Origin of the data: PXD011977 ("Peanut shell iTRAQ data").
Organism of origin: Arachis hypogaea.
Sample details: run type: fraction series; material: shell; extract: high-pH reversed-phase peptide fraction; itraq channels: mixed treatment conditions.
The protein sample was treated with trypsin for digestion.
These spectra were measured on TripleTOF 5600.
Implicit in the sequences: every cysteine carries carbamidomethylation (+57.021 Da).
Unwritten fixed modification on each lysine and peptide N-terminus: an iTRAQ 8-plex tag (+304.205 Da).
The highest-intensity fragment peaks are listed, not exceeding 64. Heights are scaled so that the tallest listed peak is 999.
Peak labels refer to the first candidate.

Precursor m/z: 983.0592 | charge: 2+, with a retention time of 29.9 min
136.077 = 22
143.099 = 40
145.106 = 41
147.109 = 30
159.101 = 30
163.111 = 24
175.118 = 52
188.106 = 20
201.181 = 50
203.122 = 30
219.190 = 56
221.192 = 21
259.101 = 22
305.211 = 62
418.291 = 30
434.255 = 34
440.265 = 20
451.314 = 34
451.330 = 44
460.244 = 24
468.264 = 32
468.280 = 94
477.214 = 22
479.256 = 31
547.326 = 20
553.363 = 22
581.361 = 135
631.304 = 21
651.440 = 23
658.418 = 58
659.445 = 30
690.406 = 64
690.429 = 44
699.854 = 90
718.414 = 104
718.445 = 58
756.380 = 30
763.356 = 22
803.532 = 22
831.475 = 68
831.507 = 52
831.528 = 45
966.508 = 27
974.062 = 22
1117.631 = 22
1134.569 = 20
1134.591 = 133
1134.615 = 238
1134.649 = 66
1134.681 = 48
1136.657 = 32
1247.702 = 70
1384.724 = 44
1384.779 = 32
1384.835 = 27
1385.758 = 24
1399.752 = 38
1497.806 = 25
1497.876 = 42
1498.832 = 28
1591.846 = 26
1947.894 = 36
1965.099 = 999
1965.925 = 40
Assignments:
175.12	y1 +R
658.42	y6
1134.62	y10
1247.70	y11 +I
1384.78	y12 +H
468.28	b1 +Y
581.36	b2 +L
718.41	b3 +H
831.51	b4 +I
553.36	a2
690.43	a3
974.06	parent-H2O 2+
136.08	Y immonium
305.21	whole tag
Interpretation: YLHIPYTDSVVVVR (probable, 90%)
Mods: only the fixed ones | Formula: C85[13C]7H145N22[15N]O24 | Calculated mass: 1964.1038 Da | Mass error: +0.0 ppm | Backbone bonds with an ion: 6 of 13 | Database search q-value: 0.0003 | Residues whose order the peaks leave open: P5-D8, S9-V13